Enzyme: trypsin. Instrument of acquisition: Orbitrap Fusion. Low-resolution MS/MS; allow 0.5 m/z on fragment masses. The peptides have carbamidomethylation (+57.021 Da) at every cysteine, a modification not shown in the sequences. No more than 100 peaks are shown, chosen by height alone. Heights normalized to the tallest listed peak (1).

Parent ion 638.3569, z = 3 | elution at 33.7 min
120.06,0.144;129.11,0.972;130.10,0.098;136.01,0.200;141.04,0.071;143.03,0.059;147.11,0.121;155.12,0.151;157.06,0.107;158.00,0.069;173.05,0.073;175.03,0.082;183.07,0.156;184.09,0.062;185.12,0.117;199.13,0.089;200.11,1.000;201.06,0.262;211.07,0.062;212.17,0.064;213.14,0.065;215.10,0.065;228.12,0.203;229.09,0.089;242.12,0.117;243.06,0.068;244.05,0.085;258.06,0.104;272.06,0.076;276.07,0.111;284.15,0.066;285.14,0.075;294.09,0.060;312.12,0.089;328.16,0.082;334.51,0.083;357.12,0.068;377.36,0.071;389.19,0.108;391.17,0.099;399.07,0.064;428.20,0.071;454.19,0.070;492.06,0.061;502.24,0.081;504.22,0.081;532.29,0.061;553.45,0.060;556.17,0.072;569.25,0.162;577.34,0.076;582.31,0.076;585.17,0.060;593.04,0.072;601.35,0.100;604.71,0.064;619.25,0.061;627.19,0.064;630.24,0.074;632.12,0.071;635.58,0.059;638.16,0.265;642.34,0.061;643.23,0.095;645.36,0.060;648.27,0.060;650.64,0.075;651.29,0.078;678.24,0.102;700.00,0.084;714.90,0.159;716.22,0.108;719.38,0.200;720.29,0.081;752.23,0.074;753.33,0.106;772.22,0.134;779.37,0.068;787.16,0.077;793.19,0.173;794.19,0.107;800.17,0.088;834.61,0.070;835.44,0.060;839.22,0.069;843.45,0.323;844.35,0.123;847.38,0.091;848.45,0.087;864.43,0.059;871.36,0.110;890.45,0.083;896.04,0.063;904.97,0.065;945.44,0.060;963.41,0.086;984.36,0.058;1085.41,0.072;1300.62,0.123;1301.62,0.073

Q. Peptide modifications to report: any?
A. No modifications to list.

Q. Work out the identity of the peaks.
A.
m/z 129.11: y1-18
m/z 147.11: y1
m/z 200.11: a2
m/z 211.07: b2-17
m/z 228.12: b2
m/z 258.06: y2-18
m/z 276.07: y2
m/z 389.19: y3
m/z 502.24: y4
m/z 601.35: y5
m/z 714.90: y12^2
m/z 716.22: y6
m/z 800.17: y14^2
m/z 843.45: y15^2
m/z 847.38: y7
m/z 1300.62: y11
m/z 1301.62: y11 iso1

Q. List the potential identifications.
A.
* NISGLKPWGLMDVLLEK | 99%

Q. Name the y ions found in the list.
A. y1, y2, y3, y4, y5, y6, y7, y11, y12, y14 and y15.

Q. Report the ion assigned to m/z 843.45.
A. The ion y15^2 gives the peak at m/z 843.45; it corresponds to the last 15 residues (SGLKPWGLMDVLLEK), charge 2+.

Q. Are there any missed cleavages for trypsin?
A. Zero.